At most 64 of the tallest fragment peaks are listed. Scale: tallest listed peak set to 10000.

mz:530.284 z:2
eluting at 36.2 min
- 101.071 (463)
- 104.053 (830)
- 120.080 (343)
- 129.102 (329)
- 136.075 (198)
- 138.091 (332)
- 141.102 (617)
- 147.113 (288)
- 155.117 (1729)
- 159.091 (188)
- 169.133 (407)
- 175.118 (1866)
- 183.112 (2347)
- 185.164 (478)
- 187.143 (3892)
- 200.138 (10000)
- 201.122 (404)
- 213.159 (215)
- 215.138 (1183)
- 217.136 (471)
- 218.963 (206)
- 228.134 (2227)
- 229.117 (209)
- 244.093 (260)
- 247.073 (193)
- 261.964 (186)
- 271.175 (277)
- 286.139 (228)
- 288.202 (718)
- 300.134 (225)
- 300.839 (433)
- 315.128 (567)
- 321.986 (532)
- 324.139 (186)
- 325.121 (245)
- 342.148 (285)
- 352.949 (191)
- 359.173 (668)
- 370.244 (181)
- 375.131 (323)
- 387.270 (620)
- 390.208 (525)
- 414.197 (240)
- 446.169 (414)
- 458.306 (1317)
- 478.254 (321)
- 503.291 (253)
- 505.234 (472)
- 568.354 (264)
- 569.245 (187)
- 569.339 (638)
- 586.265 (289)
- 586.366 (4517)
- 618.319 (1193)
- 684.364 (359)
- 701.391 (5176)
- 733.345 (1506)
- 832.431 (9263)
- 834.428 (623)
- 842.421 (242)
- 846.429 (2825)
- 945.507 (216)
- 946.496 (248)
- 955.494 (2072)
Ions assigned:
175.118: y1 +R
288.202: y2 +I
387.270: y3 +V
458.306: y4 +A
586.366: y5 +Q
701.391: y6 +D
832.431: y7 +M
945.507: y8 +L
228.134: b2 +NL
359.173: b3 +M
271.175: y2-NH3
370.244: y3-NH3
569.339: y5-NH3
684.364: y6-NH3
342.148: b3-NH3
200.138: a2
185.164: int VI-CO
213.159: int VI
244.093: int DQ
247.073: int MD
315.128: int DQA
375.131: int MDQ
414.197: int DQAV
446.169: int MDQA
101.071: imm(Q)
104.053: imm(M)
Proposed peptides:
- NLMDQAVIR (confidence 0.99)
Mods: none
Share of listed intensity explained: 62%
Backbone bonds with an ion: 8 of 8
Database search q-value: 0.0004
Precursor neutral mass: 1058.553 Da
Residues the ladder does not order: none

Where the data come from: The digestion used trypsin. The instrument in this experiment was Q Exactive HF.